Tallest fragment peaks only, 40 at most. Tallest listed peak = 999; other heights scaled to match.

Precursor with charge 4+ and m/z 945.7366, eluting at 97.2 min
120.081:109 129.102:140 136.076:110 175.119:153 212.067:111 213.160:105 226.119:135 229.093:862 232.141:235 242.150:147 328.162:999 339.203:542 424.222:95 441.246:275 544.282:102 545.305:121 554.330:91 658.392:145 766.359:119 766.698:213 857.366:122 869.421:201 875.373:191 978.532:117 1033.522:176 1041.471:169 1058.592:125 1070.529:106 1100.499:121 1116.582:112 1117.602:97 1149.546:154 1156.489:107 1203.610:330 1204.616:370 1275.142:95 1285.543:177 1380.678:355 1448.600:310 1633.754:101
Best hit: NNVILQPLQPDTPYKITVIAIYEDGDGGHLTGN[Deamidated]GR
Assignment confidence: 0.85
Alternatives: another sequence or form - 0.15
PTMs: deamidation on N33
Molecular formula: C167H263N45O55
Monoisotopic mass: 3778.9166 Da
Error: +0.2 ppm
Observed mass: 3778.917 Da
Explained peaks: 175.119 -> y(1) +R, 232.141 -> y(2) +G, 869.421 -> y(9), 1041.471 -> y(11) +GD, 1156.489 -> y(12) +D, 1285.543 -> y(13) +E, 1448.600 -> y(14) +Y, 1380.678 -> y(26)^2+, 1033.522 -> y(29)^3+ +PLQ, 229.093 -> b(2) +NN, 328.162 -> b(3) +V, 441.246 -> b(4) +I, 554.330 -> b(5) +L, 212.067 -> b(2)-NH3, 424.222 -> b(4)-NH3, 213.160 -> int VI, 226.119 -> int QP, 242.150 -> int LQ, 339.203 -> int LQP, 136.076 -> immonium Y

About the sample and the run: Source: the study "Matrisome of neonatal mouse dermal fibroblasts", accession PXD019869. The sample comes from Mus musculus. Proteins were cut into peptides with trypsin. Tandem mass spectra were obtained on LTQ Orbitrap Velos.